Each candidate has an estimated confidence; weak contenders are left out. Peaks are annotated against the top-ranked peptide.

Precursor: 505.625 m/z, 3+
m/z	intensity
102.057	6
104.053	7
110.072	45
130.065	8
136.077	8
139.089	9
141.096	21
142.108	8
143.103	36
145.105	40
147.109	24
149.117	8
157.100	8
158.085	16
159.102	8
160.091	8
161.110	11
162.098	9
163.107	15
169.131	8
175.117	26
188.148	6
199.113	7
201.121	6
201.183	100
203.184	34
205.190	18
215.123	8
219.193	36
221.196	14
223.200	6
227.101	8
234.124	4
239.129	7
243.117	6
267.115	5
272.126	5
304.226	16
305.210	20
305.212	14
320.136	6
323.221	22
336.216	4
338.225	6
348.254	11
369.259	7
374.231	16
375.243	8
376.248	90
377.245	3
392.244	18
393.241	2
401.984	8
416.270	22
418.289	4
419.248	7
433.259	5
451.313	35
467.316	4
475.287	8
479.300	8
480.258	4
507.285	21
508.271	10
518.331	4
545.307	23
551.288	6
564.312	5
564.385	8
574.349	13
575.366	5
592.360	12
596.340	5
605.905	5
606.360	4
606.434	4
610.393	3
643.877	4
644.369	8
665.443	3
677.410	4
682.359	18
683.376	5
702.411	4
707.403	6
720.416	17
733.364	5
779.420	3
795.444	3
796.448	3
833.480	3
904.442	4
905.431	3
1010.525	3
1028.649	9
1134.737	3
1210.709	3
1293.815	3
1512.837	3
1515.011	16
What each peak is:
immonium H: 110.072
y1: 175.117
tag ion: 305.210
b1: 392.244
y5: 545.307
b3-18: 574.349
b3: 592.360
y6: 682.359
b4-18: 702.411
b4: 720.416
y7: 795.444
y9: 1010.525
Candidates:
* [+304.2054]-SLSQIHEAAVR [99%]
Mods: an iTRAQ 8-plex tag on the N-terminus; Molecular formula: C58[13C]7H111N20[15N]O20; Matched intensity: 17%; Cleavages seen: 7 of 10; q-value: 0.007; Source protein: Myoferlin (MYOF, Q9NZM1); Residues: 729-739; Protein's organism: Homo sapiens; Observed mass: 1513.853 Da; Order not shown by the fragments: E7-V10

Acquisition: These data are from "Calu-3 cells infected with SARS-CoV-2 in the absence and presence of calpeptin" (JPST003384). The material is from Homo sapiens. Experimental condition: strain: Calu-3; material: cells. Proteins were cut into peptides with trypsin. Instrument for these spectra: TripleTOF 5600.